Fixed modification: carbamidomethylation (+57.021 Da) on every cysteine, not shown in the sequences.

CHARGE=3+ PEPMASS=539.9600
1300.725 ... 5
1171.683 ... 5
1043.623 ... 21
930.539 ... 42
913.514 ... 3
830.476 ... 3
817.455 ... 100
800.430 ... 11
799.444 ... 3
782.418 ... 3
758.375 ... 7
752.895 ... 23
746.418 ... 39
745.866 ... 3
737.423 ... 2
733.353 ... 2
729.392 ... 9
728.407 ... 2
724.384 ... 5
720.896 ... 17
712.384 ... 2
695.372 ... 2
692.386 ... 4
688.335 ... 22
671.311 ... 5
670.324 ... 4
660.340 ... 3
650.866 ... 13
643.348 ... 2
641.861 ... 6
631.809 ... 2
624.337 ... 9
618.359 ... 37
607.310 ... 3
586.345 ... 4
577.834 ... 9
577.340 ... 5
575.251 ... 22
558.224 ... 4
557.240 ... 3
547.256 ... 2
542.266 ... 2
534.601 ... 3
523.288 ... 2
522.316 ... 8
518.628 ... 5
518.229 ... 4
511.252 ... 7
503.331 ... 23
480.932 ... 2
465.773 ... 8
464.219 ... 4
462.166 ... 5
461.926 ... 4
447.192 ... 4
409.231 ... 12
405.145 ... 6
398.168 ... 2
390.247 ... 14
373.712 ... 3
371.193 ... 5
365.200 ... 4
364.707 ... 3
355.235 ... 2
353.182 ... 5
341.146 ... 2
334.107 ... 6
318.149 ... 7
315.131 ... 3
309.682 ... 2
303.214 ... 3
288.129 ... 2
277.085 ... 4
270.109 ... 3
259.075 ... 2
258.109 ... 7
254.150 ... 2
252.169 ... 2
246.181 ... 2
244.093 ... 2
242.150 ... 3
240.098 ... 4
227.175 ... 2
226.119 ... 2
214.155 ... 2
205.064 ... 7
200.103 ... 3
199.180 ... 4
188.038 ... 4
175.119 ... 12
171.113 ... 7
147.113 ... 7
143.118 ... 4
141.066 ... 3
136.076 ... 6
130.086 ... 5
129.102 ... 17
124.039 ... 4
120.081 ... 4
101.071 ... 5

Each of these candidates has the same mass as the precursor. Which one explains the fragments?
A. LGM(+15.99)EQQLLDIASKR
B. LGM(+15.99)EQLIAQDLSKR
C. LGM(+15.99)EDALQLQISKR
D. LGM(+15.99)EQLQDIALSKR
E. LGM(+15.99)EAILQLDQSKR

LGM(+15.99)EQLIAQDLSKR (B).

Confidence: almost certain
Fragment matches:
| m/z | ion |
|---|---|
| 101.071 | Q immonium |
| 143.118 | a2 |
| 171.113 | b2 |
| 175.119 | y1 |
| 199.180 | int. LI-CO |
| 200.103 | int. AQ |
| 205.064 | int. GM(+15.99) |
| 214.155 | int. QL-CO |
| 227.175 | int. LI |
| 240.098 | int. EQ-H2O |
| 242.150 | int. QL |
| 244.093 | int. QD |
| 252.169 | y4++ |
| 254.150 | b3-CH4SO |
| 258.109 | int. EQ |
| 259.075 | int. M(+15.99)E-H2O |
| 277.085 | int. M(+15.99)E |
| 303.214 | y2 |
| 309.682 | y5++ |
| 315.131 | int. AQD |
| 318.149 | b3 |
| 334.107 | int. GM(+15.99)E |
| 353.182 | int. EQL-H2O |
| 355.235 | int. QLI |
| 364.707 | y6-H2O++ |
| 365.200 | y6-NH3++ |
| 371.193 | int. EQL |
| 373.712 | y6++ |
| 390.247 | y3 |
| 405.145 | int. M(+15.99)EQ |
| 409.231 | y7++ |
| 447.192 | b4 |
| 462.166 | int. GM(+15.99)EQ |
| 465.773 | y8++ |
| 503.331 | y4 |
| 511.252 | b5-CH4SO |
| 518.229 | int. M(+15.99)EQL |
| 518.628 | precursor-CH4SO+++ |
| 522.316 | y9++ |
| 547.256 | a5 |
| 557.240 | b5-H2O |
| 558.224 | b5-NH3 |
| 575.251 | b5 |
| 577.340 | y10-H2O++ |
| 577.834 | y10-NH3++ |
| 586.345 | y10++ |
| 618.359 | y5 |
| 624.337 | b6-CH4SO |
| 641.861 | y11-H2O++ |
| 650.866 | y11++ |
| 660.340 | a6 |
| 670.324 | b6-H2O |
| 671.311 | b6-NH3 |
| 688.335 | b6 |
| 692.386 | y12-CH4SO++ |
| 720.896 | y13-CH4SO++ |
| 724.384 | y12++ |
| 728.407 | y6-H2O |
| 729.392 | y6-NH3 |
| 737.423 | b7-CH4SO |
| 746.418 | y6 |
| 752.895 | y13++ |
| 799.444 | y7-H2O |
| 800.430 | y7-NH3 |
| 817.455 | y7 |
| 913.514 | y8-NH3 |
| 930.539 | y8 |
| 1043.623 | y9 |
| 1171.683 | y10 |
| 1300.725 | y11 |